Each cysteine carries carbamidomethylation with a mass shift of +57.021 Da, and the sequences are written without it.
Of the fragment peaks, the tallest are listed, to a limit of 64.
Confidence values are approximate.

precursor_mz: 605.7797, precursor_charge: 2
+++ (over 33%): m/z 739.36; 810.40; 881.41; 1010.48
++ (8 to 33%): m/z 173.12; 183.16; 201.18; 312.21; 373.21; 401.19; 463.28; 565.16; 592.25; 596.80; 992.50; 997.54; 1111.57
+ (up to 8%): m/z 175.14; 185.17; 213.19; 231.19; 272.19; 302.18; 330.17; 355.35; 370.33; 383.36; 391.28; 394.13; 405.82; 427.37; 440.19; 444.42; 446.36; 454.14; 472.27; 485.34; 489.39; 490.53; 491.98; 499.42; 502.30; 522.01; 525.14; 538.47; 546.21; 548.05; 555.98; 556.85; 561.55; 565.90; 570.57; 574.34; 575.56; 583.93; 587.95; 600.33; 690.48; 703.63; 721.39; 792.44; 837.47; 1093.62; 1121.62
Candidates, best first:
1. VTEAAFECQR | 99%
Modified residues: only the fixed ones; Formula: C50H79N15O18S; Precursor error: +0.0 ppm; Intensity explained: 78%; Order not fixed by the main ion series: C8-Q9
Peak labels:
- 1010.48: y8
- 881.41: y7
- 739.36: y5
- 810.40: y6
- 592.25: y4
- 1111.57: y9
- 463.28: y3
- 201.18: b2
- 312.21: b3-H2O
- 173.12: a2
- 373.21: a4
- 401.19: b4
- 596.80: parent-H2O++
- 183.16: b2-H2O
- 992.50: y8-H2O
- 302.18: a3
- 472.27: b5
- 330.17: b3
- 370.33: y5++
- 721.39: y5-H2O
- 175.14: y1
- 574.34: y4-H2O
- 383.36: b4-H2O
- 405.82: y6++
- 792.44: y6-H2O

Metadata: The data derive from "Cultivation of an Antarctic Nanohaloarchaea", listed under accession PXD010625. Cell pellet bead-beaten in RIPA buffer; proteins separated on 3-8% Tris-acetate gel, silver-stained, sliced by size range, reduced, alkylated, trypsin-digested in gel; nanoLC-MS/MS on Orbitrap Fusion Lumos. Conditions of this sample: run type: fraction series; organism: Candidatus Nanohaloarchaeum antarcticus with Halorubrum lacusprofundi (enrichment co-culture); material: cells (whole cell protein extract); extract: SDS-PAGE gel slice, in-gel trypsin digest; fraction: gel slice 175-315 kDa. Enzyme: trypsin. Spectra were acquired on Orbitrap Fusion Lumos. Fragment m/z values are accurate only to about 0.5.